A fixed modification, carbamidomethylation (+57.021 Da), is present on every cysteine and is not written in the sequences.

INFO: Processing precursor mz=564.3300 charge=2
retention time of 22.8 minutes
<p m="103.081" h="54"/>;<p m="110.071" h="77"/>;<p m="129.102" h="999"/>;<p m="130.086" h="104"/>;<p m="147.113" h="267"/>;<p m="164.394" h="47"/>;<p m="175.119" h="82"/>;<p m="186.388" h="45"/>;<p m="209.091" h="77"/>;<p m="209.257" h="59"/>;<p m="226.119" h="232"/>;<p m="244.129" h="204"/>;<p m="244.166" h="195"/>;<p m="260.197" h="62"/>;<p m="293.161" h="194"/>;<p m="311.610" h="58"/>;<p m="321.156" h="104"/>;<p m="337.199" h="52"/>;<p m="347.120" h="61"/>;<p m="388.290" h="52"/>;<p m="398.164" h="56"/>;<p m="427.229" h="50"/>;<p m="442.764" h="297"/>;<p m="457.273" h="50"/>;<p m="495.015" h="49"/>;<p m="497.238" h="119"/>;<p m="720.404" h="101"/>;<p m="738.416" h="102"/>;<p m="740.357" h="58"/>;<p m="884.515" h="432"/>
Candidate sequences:
#1 KDPGNEVKLK: 90%
Calculated mass: 1126.6346 Da | Precursor error: +9.6 ppm | Matched intensity: 66% | Bond coverage: 4 of 9 | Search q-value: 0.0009 | Source protein: Enoyl-CoA delta isomerase 2 (ECI2, O75521) | Position in protein: 55-64 | Species: Homo sapiens | Precursor neutral mass: 1126.645 Da
Labelled peaks: y1 147.11, y2 260.20, y3 388.29, y8 884.52, y8²⁺ 442.76, b2 244.13, b7 740.36, y1-H2O 129.10, y1-NH3 130.09, b2-H2O 226.12, int(PGNE) 398.16, int(PGNEV) 497.24

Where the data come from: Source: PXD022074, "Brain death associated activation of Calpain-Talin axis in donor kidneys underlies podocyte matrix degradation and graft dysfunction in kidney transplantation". Sample organism: Homo sapiens. The digest was prepared with trypsin. The spectra were recorded on Q Exactive HF.